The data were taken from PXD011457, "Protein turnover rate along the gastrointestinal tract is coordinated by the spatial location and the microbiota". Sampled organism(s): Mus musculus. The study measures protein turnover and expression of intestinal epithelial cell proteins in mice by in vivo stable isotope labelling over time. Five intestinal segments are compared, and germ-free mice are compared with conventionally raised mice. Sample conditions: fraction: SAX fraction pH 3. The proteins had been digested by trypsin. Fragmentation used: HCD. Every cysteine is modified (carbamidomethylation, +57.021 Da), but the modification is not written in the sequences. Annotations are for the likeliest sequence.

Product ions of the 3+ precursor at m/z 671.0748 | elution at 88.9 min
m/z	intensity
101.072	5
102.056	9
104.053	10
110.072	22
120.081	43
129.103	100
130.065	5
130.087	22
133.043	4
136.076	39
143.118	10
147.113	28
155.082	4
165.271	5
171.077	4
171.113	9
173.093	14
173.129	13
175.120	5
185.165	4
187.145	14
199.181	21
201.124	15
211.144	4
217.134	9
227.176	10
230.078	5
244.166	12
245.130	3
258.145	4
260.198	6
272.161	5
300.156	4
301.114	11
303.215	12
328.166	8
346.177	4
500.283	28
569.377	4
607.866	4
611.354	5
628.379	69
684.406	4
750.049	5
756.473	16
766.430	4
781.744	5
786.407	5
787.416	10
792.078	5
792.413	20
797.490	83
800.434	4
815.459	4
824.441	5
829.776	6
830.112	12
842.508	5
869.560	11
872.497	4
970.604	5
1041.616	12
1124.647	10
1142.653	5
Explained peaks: 147.113 (y_1), 303.215 (y_2), 628.379 (y_5), 756.473 (y_6), 869.560 (y_7), 970.604 (y_8), 607.866 (y_10++), 201.124 (b_2), 569.377 (b_5), 797.490 (b_7), 1041.616 (b_9), 1142.653 (b_10), 129.103 (y_1-H2O), 130.087 (y_1-NH3), 611.354 (y_5-NH3), 1124.647 (b_10-H2O), 173.129 (a_2), 211.144 (int(PL)), 217.134 (int(PF-CO)), 245.130 (int(PF)), 328.166 (int(PFT-H2O)), 346.177 (int(PFT)), 684.406 (int(PFTIKP)), 120.081 (immonium F)
Best hit: ISIRVLDPFTIKPLDRK
Chance of being right: 99%
Competing matches: -
Mods: none; Monoisotopic mass: 2010.1990 Da; Precursor error: +1.8 ppm; Explained intensity: 58%; Backbone bonds with an ion: 9 of 16; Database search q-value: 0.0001; Protein match: Transketolase (Tkt, P40142); Position in protein: 527-543; Organism: Mus musculus; Order not shown by the fragments: I1-S2, I3-V5, L6-D7, P8-F9, P13-D15